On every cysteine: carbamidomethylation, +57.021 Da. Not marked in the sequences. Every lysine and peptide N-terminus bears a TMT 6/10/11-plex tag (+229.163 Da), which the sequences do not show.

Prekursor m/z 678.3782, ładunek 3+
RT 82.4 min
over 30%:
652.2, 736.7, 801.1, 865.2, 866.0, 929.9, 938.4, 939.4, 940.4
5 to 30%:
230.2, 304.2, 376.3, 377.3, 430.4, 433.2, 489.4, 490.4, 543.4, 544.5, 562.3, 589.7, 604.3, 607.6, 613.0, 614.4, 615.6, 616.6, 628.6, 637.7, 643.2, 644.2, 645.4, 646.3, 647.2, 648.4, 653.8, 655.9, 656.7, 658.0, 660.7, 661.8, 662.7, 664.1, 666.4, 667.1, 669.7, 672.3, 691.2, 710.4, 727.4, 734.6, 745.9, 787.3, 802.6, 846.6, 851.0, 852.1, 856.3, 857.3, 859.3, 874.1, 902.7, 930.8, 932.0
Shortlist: {"SLLALEKEEEEER": "99%"}
Elemental formula: C82[13C]8H151N19[15N]2O31
Backbone bonds with an ion: 12 of 12
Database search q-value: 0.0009
Protein: Disheveled-associated activator of morphogenesis 1 (DAAM1, Q9Y4D1)
Residues: 118-130
Precursor neutral mass: 2032.113 Da
Order not shown by the fragments: none
Assignments: 801.1 b10^2, 929.9 b12^2, 736.7 b9^2, 304.2 y2, 589.7 y7^2, 607.6 b7^2, 614.4 b4, 802.6 y11^2, 859.3 y12^2, 745.9 y10^2, 856.3 b6 or b11-H2O^2, 562.3 y4, 543.4 b3, 433.2 y3, 653.8 y8^2, 430.4 b2, 727.4 b5, 691.2 y5, 710.4 y9^2, 615.6 b4 iso1

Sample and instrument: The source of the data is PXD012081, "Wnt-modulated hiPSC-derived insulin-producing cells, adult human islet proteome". Organism: Homo sapiens. Conditions of this sample: run type: fraction series; material: hiPSC-derived pancreatic endocrine cells and adult pancreatic islets (mixed in TMT pool); extract: basic pH reversed-phase peptide fraction. The enzyme used for digestion was trypsin. Spectra from Orbitrap Fusion, fragmentation method CID. Fragment tolerance: 0.5 m/z.